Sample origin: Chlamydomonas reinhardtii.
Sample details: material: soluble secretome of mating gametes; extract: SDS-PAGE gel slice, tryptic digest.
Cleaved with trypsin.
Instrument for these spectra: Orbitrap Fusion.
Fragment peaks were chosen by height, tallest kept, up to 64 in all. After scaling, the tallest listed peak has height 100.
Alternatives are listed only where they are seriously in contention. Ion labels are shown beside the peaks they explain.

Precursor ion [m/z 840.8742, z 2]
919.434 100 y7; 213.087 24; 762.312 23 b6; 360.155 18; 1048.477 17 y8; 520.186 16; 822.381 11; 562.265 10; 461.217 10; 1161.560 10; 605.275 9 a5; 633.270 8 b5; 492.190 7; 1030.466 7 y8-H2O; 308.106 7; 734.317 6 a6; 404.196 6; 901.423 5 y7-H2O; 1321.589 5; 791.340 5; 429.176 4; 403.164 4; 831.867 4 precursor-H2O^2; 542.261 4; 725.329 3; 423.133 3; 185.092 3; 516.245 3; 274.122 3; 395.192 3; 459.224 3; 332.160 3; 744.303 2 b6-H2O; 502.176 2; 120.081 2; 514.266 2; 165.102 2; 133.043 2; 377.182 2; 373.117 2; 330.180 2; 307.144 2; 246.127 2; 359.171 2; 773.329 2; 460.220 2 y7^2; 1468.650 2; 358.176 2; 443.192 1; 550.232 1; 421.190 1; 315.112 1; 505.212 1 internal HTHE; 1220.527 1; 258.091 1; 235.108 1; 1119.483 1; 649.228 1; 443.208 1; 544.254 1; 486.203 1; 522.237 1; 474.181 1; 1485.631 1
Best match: QHTHEEEEEKEQK
Probability correct: 0.50
Observed mass: 1679.734 Da